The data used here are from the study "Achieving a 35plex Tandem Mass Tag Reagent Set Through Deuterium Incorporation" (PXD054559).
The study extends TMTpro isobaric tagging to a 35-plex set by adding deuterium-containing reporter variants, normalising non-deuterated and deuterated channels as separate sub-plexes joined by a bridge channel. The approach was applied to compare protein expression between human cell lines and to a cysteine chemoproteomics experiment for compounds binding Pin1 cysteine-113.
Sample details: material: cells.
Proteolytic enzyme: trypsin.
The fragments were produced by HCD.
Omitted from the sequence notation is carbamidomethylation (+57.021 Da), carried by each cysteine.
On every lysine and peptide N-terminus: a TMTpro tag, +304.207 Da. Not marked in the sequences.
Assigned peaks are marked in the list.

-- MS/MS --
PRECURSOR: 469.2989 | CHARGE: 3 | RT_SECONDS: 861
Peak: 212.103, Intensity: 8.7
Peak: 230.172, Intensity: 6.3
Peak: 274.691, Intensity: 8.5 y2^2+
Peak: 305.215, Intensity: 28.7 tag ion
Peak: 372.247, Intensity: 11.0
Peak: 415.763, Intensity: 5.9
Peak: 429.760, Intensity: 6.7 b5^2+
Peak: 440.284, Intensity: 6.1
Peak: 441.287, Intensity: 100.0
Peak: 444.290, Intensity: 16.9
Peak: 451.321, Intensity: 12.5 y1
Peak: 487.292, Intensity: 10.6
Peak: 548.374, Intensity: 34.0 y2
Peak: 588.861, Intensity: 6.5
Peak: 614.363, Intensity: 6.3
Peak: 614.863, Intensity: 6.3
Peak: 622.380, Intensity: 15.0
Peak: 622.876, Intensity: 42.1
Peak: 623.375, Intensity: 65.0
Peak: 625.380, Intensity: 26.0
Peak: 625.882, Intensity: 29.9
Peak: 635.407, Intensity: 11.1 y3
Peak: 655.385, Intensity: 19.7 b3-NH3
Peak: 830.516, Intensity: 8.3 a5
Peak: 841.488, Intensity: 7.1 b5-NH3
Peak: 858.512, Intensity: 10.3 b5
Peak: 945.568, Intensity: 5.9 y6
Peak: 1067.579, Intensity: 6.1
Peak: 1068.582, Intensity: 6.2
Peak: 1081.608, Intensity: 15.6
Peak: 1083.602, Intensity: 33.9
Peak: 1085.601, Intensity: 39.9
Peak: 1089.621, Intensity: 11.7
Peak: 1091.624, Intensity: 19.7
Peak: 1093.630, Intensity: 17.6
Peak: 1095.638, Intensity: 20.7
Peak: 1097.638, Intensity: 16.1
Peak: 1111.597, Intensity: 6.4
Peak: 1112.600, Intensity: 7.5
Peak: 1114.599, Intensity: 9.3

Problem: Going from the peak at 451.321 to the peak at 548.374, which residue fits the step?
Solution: The residue matching the gap of 97.053 is proline (P), residue mass 97.053.

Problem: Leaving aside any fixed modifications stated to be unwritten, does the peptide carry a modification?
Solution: No, there is none to report.

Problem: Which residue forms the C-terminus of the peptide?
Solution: Lysine, symbol K.

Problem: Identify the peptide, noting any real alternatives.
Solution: RPNVSPK
ID confidence: 98%

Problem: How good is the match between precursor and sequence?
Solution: Using the theoretical m/z of 469.2972, one obtains an error of +3.6 ppm.

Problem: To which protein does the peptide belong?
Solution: Cell growth-regulating nucleolar protein (LYAR, Q9NX58), residues 87 to 93.